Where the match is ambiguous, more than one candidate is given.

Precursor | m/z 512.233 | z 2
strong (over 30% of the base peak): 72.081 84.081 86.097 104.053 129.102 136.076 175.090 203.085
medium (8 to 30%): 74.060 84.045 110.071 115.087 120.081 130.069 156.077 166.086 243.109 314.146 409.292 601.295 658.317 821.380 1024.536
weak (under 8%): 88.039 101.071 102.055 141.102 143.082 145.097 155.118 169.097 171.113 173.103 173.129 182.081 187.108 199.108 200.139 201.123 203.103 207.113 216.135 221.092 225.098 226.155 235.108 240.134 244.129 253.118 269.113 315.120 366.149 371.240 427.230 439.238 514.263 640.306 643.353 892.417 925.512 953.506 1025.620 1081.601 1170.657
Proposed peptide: MAYGSSIASH, probability 99%
Modifications: none
Formula: C43H66N12O15S
Intensity explained: 45%
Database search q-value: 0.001
From protein: Protein YIF1A (YIF1A, O95070)
Protein positions: 64-73
Order not shown by the fragments: none
Peak assignments:
ion	m/z
y(1)+ +H	156.077
y(2)+ +S	243.109
y(3)+ +A	314.146
y(4)+ +I	427.230
y(5)+ +S	514.263
y(6)+ +S	601.295
y(7)+ +G	658.317
y(8)+ +Y	821.380
y(9)+ +A	892.417
b(2)+ +MA	203.085
b(3)+ +Y	366.149
y(2)-H2O+	225.098
y(7)-H2O+	640.306
a(2)+	175.090
SI-CO internal	173.129
SI internal	201.123
AY-CO internal	207.113
YG internal	221.092
AY internal	235.108
L/I immonium	86.097
M immonium	104.053
H immonium	110.071
Y immonium	136.076

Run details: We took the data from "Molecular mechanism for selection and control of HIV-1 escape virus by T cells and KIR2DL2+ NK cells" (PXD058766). Species listed for the study: Homo sapiens and Human immunodeficiency virus 1. Experimental condition: strain: CD4.221-C*12:02; material: B lymphoblastoid cells; treatment: HIV-1 NL4-3 PolV472A infection; genotype: virus Pol V472A mutant; time: 3 days post infection; extract: HLA class I peptides (W6/32 immunoprecipitation); fraction: even fraction pool. The analysis was done without digesting the sample with a protease. The measurements were made on Q Exactive HF.